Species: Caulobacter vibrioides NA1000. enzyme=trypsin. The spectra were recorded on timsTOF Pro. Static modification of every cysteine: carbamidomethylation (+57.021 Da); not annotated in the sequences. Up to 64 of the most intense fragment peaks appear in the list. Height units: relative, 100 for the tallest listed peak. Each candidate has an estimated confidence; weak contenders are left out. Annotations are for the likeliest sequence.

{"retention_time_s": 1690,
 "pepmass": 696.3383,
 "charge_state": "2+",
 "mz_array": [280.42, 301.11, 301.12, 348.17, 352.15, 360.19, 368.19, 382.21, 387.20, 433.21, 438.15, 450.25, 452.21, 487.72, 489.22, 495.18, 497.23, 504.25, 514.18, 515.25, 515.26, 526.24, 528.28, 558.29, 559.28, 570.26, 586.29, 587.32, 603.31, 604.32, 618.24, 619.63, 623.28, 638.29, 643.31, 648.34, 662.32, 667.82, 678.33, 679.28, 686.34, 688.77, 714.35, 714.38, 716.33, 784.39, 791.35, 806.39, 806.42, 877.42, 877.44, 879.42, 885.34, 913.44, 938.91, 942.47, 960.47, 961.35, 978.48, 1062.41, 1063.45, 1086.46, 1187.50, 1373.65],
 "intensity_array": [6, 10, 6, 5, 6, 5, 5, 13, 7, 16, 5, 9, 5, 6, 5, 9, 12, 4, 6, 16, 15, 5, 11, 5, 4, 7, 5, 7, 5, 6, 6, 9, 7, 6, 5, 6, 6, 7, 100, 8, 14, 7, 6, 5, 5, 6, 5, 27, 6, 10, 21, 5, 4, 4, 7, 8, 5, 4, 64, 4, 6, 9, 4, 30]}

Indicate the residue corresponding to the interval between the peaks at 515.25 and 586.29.
The gap equals 71.04 and corresponds to alanine (A), which has a residue mass of 71.04.

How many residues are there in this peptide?
It has 12 residues.

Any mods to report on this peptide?
The answer is no.

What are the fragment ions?
450.25 -> y3, 678.33 -> y5, 806.39 -> y6, 877.44 -> y7, 978.48 -> y8, 603.31 -> y10^2, 667.82 -> y11^2, 301.11 -> b3, 515.25 -> b5, 586.29 -> b6, 714.35 -> b7, 433.21 -> y3-NH3, 960.47 -> y8-H2O, 497.23 -> b5-H2O, 558.29 -> a6, 686.34 -> a7

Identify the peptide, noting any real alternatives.
GENITAQPMFQR [0.99]